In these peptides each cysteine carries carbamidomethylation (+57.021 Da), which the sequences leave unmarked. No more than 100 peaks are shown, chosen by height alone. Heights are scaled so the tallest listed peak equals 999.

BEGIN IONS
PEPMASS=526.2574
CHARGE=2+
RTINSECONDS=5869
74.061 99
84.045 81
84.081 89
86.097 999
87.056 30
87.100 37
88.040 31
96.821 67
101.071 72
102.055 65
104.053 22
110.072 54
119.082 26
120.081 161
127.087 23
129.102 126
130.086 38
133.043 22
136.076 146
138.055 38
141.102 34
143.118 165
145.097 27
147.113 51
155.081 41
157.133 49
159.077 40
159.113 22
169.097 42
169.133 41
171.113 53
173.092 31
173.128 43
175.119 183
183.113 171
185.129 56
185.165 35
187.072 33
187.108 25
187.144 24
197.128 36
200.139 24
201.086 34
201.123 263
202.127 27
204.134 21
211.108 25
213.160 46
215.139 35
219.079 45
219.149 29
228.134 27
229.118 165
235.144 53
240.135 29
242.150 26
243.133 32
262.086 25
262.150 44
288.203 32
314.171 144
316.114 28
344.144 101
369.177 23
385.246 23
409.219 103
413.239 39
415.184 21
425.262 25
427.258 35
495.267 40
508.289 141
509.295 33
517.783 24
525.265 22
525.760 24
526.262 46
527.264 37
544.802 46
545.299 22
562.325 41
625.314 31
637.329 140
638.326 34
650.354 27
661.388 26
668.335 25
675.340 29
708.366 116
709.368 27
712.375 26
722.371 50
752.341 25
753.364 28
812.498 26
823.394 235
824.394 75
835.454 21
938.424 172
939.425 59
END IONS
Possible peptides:
* LDDAEVFSR | very high
Formula: C45H70N12O17 | Precursor neutral mass: 1050.500 Da | Cleavage: one end was not made by the enzyme
Annotation: 84.05 = E-H2O immonium, 86.10 = L/I immonium, 87.10 = L/I immonium M+1, 88.04 = D immonium, 102.06 = E immonium, 120.08 = F immonium, 159.08 = internal DA-CO, 173.09 = internal AE-CO, 175.12 = y1, 187.07 = internal DA, 201.09 = internal AE, 201.12 = a2, 202.13 = a2 M+1, 211.11 = b2-H2O, 229.12 = b2, 262.15 = y2, 316.11 = internal DAE, 344.14 = b3, 409.22 = y3, 415.18 = b4, 508.29 = y4, 509.30 = y4 M+1, 637.33 = y5, 708.37 = y6, 709.37 = y6 M+1, 823.39 = y7, 824.39 = y7 M+1, 938.42 = y8, 939.43 = y8 M+1

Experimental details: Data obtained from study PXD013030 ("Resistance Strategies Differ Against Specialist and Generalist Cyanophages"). Recorded for this sample: organism: Synechococcus; treatment: cyanophage infection. The proteins had been digested by trypsin. Instrument and fragmentation method: Q Exactive, HCD.